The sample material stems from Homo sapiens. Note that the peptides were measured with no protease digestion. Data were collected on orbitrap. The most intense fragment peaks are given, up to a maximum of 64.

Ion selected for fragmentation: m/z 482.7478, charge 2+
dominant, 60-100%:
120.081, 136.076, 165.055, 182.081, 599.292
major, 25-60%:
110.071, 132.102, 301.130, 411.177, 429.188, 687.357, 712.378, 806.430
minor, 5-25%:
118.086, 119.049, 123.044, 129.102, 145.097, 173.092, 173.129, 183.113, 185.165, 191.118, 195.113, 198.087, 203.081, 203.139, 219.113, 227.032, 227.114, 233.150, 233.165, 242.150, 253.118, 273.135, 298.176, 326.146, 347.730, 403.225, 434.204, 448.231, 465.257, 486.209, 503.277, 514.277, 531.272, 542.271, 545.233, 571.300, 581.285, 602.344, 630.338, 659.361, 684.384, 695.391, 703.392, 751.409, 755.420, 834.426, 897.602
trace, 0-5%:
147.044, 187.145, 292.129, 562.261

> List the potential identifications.
HYQLGLAY - 99%

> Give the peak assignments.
{"110.07": "Imm-H", "136.08": "Imm-Y", "182.08": "y1", "242.15": "int(QL)", "253.12": "y2", "273.14": "a2", "292.13": "int(YQ)", "301.13": "b2", "411.18": "b3-H2O", "429.19": "b3", "514.28": "a4", "542.27": "b4", "571.30": "a5", "581.29": "b5-H2O", "599.29": "b5", "684.38": "a6", "712.38": "b6"}